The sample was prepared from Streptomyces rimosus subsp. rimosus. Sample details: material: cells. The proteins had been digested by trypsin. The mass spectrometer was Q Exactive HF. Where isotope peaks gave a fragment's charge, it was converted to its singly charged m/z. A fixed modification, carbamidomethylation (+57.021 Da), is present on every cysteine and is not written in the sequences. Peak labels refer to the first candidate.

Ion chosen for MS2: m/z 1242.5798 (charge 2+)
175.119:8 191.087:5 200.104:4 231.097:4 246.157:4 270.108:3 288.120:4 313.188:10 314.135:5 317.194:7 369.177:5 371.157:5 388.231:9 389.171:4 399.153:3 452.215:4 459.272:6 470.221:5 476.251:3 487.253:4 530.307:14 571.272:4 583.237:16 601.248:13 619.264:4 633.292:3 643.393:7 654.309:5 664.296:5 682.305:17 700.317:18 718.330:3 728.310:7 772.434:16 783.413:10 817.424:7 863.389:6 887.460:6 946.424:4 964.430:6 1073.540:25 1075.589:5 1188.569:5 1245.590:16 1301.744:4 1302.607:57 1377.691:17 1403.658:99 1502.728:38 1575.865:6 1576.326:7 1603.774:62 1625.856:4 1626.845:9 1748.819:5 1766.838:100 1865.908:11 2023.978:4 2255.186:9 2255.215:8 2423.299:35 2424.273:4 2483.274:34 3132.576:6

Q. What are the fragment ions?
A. 175.119: y1 | 231.097: b2 | 246.157: y2 | 270.108: internal-TEG-H2O | 288.120: internal-TEG | 314.135: b3-H2O | 317.194: y3 | 388.231: y4 | 389.171: internal-TTEG | 459.272: y5 | 530.307: y6 | 601.248: b6-H2O | 619.264: b6 | 643.393: y7 | 700.317: b7-H2O | 718.330: b7 | 772.434: y8 | 887.460: y9 | 964.430: b9-H2O | 1073.540: y10 | 1188.569: y11 | 1245.590: y12 | 1302.607: y13 | 1403.658: y14 | 1502.728: y15 | 1603.774: y16 | 1748.819: y17-H2O | 1766.838: y17 | 1865.908: y18 | 2023.978: y20

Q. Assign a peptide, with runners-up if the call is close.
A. {"ETTEGTVYTVTGGDWDEIAAAAAR": "99%"}